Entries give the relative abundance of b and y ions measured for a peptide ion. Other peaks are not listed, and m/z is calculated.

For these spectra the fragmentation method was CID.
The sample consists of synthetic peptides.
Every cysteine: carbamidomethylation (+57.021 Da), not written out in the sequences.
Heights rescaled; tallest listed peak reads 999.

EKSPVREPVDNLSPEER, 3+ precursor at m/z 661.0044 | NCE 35
217.106 1 y3 2+
258.145 26 b2
265.632 24 y4 2+
271.153 1 b5 2+
304.162 117 y2
309.148 43 y5 2+
345.177 47 b3
349.203 2 b6 2+
365.690 4 y6 2+
413.725 8 b7 2+
422.712 14 y7 2+
433.204 12 y3
442.230 6 b4
462.251 4 b8 2+
511.785 26 b9 2+
529.759 6 y9 2+
530.257 338 y4
541.298 6 b5
578.286 58 y10 2+
617.289 597 y5
626.320 42 b11 2+
642.807 64 y11 2+
682.862 86 b12 2+
697.399 5 b6
720.857 58 y12 2+
726.378 65 b13 2+
730.373 87 y6
770.392 18 y13 2+
774.904 5 b14 2+
818.918 657 y14 2+
826.442 14 b7
839.426 95 b15 2+
844.416 191 y7
862.434 999 y15 2+
903.947 18 b16 2+
923.495 6 b8
926.482 3 y16 2+
959.443 100 y8
1022.563 15 b9
1058.511 4 y9
1137.590 4 b10
1155.564 7 y10
1251.633 2 b11
1284.607 1 y11
1364.717 1 b12
1451.749 1 b13

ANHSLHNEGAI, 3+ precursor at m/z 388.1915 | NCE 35
132.102 40 y1
186.087 1 b2
203.139 4 y2
260.160 1 y3
262.135 1 b5 2+
320.656 1 y6 2+
330.664 2 b6 2+
377.198 1 y7 2+
410.178 1 b4
420.714 1 y8 2+
452.207 3 b8 2+
480.718 30 b9 2+
516.236 999 b10 2+
640.305 1 y6
660.321 1 b6
774.364 1 b7

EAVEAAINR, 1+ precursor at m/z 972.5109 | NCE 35
289.162 9 y2
300.155 62 b3
402.246 25 y3
429.198 9 b4
473.283 57 y4
500.235 34 b5
544.320 999 y5
571.272 211 b6
673.363 54 y6
684.356 54 b7
772.431 44 y7
798.399 11 b8
843.468 659 y8

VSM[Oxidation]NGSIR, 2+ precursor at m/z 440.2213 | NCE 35
175.119 318 y1
187.108 321 b2
288.203 320 y2
334.143 19 b3
347.171 999 y6 2+
375.235 37 y3
390.687 316 y7 2+
448.186 5 b4
505.208 39 b5
546.299 12 y5
592.240 28 b6
693.335 447 y6
705.324 78 b7
780.367 210 y7